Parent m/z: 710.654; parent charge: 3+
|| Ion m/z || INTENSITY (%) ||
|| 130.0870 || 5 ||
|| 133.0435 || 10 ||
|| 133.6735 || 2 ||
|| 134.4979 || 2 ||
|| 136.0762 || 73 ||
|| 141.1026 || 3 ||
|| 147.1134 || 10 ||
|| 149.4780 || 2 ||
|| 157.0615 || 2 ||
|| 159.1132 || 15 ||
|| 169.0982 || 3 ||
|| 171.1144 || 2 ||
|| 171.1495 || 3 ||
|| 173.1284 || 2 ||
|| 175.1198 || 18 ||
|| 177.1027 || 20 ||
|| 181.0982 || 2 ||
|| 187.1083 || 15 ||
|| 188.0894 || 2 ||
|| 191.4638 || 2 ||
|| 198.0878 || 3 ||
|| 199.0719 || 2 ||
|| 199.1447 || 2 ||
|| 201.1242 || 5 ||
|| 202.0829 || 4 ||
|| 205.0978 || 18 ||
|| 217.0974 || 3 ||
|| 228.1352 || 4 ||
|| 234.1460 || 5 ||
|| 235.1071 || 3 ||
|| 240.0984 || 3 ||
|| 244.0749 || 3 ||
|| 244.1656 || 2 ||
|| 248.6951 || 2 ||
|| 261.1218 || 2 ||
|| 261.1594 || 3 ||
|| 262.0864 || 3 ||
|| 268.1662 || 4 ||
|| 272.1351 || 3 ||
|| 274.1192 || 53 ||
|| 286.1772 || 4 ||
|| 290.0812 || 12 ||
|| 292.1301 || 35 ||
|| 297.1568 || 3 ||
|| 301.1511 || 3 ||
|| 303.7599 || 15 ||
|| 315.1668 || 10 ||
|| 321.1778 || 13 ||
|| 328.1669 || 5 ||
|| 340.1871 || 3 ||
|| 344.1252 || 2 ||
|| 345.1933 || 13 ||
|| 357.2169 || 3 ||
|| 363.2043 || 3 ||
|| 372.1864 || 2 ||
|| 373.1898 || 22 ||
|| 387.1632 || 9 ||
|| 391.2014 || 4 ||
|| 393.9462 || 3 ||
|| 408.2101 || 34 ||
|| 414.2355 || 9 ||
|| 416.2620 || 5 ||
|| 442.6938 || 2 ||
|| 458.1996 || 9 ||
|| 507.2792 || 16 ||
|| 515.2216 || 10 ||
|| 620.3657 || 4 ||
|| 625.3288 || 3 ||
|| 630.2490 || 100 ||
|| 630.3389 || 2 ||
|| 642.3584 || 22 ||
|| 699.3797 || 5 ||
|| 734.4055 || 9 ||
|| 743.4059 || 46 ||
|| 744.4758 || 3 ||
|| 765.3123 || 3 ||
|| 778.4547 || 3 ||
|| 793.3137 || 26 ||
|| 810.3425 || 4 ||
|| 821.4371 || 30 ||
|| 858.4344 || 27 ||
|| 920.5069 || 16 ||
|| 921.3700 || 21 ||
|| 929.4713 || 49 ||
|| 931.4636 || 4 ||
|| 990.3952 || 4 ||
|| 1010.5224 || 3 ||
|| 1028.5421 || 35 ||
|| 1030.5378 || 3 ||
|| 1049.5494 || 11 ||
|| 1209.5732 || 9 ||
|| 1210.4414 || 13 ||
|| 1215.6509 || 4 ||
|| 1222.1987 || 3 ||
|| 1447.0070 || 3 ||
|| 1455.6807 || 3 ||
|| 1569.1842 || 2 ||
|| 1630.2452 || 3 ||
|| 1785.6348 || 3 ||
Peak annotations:
mz,ion
147.1134,y1 +K
234.1460,y2 +S
321.1778,y3 +S
408.2101,y4 +S
507.2792,y5 +V
620.3657,y6 +L
734.4055,y7 +N
821.4371,y8 +S
920.5069,y9 +V
1049.5494,y10 +E
1209.5732,y11 +C(cam)
272.1351,b2 +RD
387.1632,b3 +D
458.1996,b4 +A
515.2216,b5 +G
630.2490,b6 +D
793.3137,b7 +Y
921.3700,b8 +Q
1210.4414,b10 +C(cam)E
130.0870,y1-17
765.3123,a7
159.1132,internal VS-28
169.0982,internal VS-18
187.1083,internal VS
202.0829,internal SN
228.1352,internal NL
262.0864,internal C(cam)E-28
290.0812,internal C(cam)E
292.1301,internal YQ
297.1568,internal SNL-18
301.1511,internal VSN
315.1668,internal SNL
414.2355,internal VSNL
133.0435,immonium C(cam)
136.0762,immonium Y
Hits:
1. RDDAGDYQC(cam)EVSNLVSSSK 99%
Molecular formula: C85H136N26O36S | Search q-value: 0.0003 | Measured neutral mass: 2128.940 Da

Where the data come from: Species: Equus caballus. Conditions of this sample: material: dental pulp of cheek tooth; extract: guanidine hydrochloride extract. For digestion, trypsin was used. The peptides were measured on Q Exactive HF.